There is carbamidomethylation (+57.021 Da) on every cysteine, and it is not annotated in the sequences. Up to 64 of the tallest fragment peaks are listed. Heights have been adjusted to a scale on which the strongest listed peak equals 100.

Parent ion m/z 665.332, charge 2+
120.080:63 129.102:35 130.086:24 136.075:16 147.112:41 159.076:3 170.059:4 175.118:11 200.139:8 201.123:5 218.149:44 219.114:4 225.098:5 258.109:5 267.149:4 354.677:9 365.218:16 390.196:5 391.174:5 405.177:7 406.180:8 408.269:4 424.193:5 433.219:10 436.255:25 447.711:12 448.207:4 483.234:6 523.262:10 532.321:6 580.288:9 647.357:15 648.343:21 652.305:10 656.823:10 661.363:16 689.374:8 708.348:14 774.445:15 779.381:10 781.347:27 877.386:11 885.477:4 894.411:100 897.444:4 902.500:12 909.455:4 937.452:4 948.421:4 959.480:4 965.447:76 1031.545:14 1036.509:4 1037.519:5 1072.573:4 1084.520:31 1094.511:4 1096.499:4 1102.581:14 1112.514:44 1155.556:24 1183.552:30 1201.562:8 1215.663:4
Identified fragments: y1 147.112 | y2 218.149 | y3 365.218 | y4 436.255 | y8 897.444 | b3 433.219 | b4 580.288 | b5 708.348 | b5++ 354.677 | b6 779.381 | b6++ 390.196 | b7 894.411 | b7++ 447.711 | b8 965.447 | b9 1112.514 | b10 1183.552 | y1-H2O 129.102 | y1-NH3 130.086 | y2-H2O 200.139 | y2-NH3 201.123 | y10-H2O 1155.556 | b7-NH3 877.386 | b8-NH3 948.421 | b9-H2O 1094.511 | a8 937.452 | a9 1084.520 | precursor-NH3++ 656.823 | internal AF 219.114 | internal ADA 258.109 | internal EFQ 405.177 | imm F 120.080
Proposed sequence: RFEFQADAFAK
Conf.: confident
Intensity explained: 71%
Bond coverage: 8 of 10
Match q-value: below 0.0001
Protein: CAAX prenyl protease 1 homolog (ZMPSTE24, O75844)
Position in protein: 413-423
Observed mass: 1328.649 Da

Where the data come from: Derived from Homo sapiens. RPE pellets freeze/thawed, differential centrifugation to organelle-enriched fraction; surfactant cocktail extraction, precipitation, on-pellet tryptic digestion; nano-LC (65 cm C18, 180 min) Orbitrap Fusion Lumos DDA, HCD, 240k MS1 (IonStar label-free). Recorded for this sample: material: retinal pigment epithelium, organelle-enriched fraction; clinical group: no AMD (Minnesota Grading System stage 1). For digestion, trypsin was used. Mass spectrometer: Orbitrap Fusion Lumos.